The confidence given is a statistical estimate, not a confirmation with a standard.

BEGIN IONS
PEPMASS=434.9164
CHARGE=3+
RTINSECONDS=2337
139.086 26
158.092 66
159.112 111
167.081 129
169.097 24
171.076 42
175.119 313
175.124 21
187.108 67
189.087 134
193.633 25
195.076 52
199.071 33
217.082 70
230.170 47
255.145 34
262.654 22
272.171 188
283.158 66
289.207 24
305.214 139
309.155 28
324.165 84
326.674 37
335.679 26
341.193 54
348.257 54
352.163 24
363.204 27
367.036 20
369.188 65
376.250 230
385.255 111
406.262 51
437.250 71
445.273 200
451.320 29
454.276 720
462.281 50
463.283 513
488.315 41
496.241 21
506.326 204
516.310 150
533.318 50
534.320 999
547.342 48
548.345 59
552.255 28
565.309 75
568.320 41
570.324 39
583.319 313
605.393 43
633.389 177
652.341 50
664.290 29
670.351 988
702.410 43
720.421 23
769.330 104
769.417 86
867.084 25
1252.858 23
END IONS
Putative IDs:
  (tmtpro)-ASAVSELS(-h2o)PR - probable
Calculated mass: 1301.7264 Da; Precursor mass error: +0.7 ppm; Intensity explained: 85%; Bond coverage: 9 of 9; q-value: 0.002; Source protein: Thyroid hormone receptor-associated protein 3 (THRAP3, Q9Y2W1); Residues: 236-245; Neutral mass: 1301.727 Da
Fragment matches:
175.119: y1
272.171: y2
341.193: y3
454.276: y4
583.319: y5
670.351: y6
335.679: y6++
769.417: y7
376.250: b1
463.283: b2
534.320: b3
633.389: b4
720.421: b5
158.092: y1-NH3
255.145: y2-NH3
324.165: y3-NH3
437.250: y4-NH3
565.309: y5-H2O
283.158: y5-H2O++
652.341: y6-H2O
326.674: y6-H2O++
445.273: b2-H2O
516.310: b3-H2O
702.410: b5-H2O
348.257: a1
506.326: a3
605.393: a4
139.086: internal S(-h2o)P-CO
159.112: internal VS-CO
167.081: internal S(-h2o)P
169.097: internal VS-H2O
187.108: internal VS
189.087: internal SE-CO
199.071: internal SE-H2O
217.082: internal SE
305.214: cleaved tag

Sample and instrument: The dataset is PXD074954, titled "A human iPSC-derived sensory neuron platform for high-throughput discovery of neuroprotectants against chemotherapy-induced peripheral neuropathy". The material is from Homo sapiens. Sample details: run type: fraction series; extract: Fe-NTA phosphopeptide enrichment; fraction: 21. Digestion enzyme: trypsin. Instrument: Orbitrap Ascend (fragmentation by HCD).